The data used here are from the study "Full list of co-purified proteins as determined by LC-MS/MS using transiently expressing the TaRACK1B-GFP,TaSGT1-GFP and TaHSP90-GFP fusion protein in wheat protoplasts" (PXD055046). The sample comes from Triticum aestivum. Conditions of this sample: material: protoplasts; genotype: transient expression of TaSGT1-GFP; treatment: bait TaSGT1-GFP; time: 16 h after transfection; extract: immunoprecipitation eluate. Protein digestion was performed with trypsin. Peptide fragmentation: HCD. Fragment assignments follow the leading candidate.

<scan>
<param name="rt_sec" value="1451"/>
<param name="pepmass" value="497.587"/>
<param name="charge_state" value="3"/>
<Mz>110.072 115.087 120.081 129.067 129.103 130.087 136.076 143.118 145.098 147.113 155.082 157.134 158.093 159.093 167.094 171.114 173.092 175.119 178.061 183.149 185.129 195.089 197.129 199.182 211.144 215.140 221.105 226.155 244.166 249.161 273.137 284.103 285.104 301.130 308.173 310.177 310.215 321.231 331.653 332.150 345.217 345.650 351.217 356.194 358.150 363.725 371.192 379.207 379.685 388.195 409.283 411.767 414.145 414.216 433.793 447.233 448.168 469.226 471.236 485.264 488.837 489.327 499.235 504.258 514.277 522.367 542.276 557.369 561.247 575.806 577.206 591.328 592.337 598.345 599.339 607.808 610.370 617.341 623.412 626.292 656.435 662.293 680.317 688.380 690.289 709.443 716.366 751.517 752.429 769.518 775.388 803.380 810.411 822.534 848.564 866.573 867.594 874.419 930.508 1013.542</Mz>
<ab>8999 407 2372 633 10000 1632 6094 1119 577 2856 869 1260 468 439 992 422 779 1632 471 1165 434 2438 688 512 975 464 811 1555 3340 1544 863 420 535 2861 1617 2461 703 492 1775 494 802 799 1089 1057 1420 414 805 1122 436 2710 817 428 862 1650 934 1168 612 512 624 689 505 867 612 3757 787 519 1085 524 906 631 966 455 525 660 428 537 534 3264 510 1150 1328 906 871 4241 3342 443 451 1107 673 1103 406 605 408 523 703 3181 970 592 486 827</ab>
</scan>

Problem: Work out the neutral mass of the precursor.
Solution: 1489.739 Da, from (m/z − 1.00728) × 3.

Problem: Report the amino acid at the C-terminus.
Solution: K, lysine.

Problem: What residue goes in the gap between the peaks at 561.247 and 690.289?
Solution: The residue mass of glutamate (E) is 129.043, which matches the gap of 129.042.

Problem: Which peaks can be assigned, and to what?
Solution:
- y1 +K, 147.113
- y2 +Y, 310.177
- y3 +H, 447.233
- y4 +G, 504.258
- y5 +L, 617.341
- y6 +A, 688.380
- y8 +EI, 930.508
- y10++ +HM[Oxidation], 607.808
- b3 +LYH, 414.216
- b4 +M[Oxidation], 561.247
- b5 +E, 690.289
- b5++, 345.650
- b6 +I, 803.380
- b7 +A, 874.419
- y1-H2O, 129.103
- y1-NH3, 130.087
- y9-CH4SO, 1013.542
- y10-CH4SO++, 575.806
- b5-CH4SO, 626.292
- b7-CH4SO, 810.411
- a2, 249.161
- a6, 775.388
- LGH internal, 308.173
- GHY internal, 358.150
- ALGH internal, 379.207
- HM[Oxidation]E internal, 414.145
- YHM[Oxidation] internal, 448.168
- LGHY internal, 471.236
- YHM[Oxidation]E internal, 577.206
- immonium H, 110.072
- immonium Y, 136.076

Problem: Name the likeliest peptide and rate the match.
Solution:
  LYHM[Oxidation]EIALGHYK [99%]

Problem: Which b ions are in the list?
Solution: b3, b4, b5, b6 and b7.

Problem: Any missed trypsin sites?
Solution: Missed sites: 0.

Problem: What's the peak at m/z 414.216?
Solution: The peak at m/z 414.216 is assigned to b3, which represents the first 3 residues (LYH), charge 1+.

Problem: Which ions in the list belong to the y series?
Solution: y1, y2, y3, y4, y5, y6, y8 and y10.